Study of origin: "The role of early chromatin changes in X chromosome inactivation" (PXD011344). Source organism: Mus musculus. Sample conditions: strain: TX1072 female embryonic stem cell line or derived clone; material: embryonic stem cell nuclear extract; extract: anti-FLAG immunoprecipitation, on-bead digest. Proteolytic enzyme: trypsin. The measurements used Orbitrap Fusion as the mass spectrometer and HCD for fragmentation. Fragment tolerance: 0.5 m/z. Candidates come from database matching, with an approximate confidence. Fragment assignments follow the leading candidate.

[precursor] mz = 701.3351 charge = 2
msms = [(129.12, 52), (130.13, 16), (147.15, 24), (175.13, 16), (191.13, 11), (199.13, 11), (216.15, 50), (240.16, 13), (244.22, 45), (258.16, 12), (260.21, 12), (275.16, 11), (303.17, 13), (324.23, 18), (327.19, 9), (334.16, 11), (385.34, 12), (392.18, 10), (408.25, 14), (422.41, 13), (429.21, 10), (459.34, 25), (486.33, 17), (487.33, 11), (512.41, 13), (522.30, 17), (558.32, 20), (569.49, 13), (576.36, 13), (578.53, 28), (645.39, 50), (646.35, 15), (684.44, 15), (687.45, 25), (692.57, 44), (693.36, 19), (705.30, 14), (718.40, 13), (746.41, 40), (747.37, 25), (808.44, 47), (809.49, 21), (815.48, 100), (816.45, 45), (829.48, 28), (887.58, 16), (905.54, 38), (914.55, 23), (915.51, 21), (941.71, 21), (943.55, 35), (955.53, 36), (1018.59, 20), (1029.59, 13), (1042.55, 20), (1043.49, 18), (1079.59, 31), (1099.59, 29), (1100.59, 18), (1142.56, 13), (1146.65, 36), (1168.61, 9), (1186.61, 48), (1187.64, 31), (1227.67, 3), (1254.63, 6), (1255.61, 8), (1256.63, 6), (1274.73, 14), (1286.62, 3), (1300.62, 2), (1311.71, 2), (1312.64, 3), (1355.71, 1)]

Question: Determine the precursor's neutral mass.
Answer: 1400.656 Da, from (m/z − 1.00728) × 2.

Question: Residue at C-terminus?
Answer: Lysine (K).

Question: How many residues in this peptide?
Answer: A total of 13 residues.

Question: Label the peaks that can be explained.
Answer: 129.12 -> y1-H2O, 147.15 -> y1, 199.13 -> b2-NH3, 216.15 -> b2, 244.22 -> y2, 275.16 -> a3, 303.17 -> b3, 429.21 -> b5-H2O, 459.34 -> y4, 558.32 -> y5, 576.36 -> b6-H2O, 645.39 -> y6, 646.35 -> y6+i, 692.57 -> precursor-H2O^2, 808.44 -> y7, 809.49 -> y7+i, 943.55 -> b9, 955.53 -> y8, 1042.55 -> y9, 1099.59 -> y10, 1100.59 -> y10+i, 1168.61 -> y11-H2O, 1186.61 -> y11, 1187.64 -> y11+i, 1227.67 -> a12, 1255.61 -> b12, 1256.63 -> b12+i, 1300.62 -> y12

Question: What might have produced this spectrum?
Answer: TNSGSFYSVSQPK, 0.99

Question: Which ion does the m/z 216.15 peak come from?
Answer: The annotation at m/z 216.15 is b2, which stands for the first 2 residues (TN), charge 1+.